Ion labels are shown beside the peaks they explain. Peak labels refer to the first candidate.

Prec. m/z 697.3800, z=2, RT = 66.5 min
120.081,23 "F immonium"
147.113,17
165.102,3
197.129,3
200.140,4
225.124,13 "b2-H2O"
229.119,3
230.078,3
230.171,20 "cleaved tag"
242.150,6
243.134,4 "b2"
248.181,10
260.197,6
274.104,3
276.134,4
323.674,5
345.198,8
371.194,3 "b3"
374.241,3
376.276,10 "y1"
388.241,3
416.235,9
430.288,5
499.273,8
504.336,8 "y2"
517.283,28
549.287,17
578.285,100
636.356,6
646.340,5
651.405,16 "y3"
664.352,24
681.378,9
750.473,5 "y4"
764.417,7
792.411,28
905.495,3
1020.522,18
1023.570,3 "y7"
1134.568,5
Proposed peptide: (+42.01)-SLQSDAVFQK(+229.16) (0.99)
Calculated mass: 1392.7452 Da | Error: +0.2 ppm | Bonds covered: 6 of 9 | Protein: GEO07753p1 (Dmel\CG11151, Q9VY92) | Position in protein: 2-11

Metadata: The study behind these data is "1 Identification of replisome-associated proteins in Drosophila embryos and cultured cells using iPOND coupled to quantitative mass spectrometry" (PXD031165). The sample material stems from Drosophila melanogaster. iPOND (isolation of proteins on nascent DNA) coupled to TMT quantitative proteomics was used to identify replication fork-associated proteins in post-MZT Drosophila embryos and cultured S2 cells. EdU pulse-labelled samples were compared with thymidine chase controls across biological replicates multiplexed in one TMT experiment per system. Digestion: trypsin. Which fragmentation method? HCD.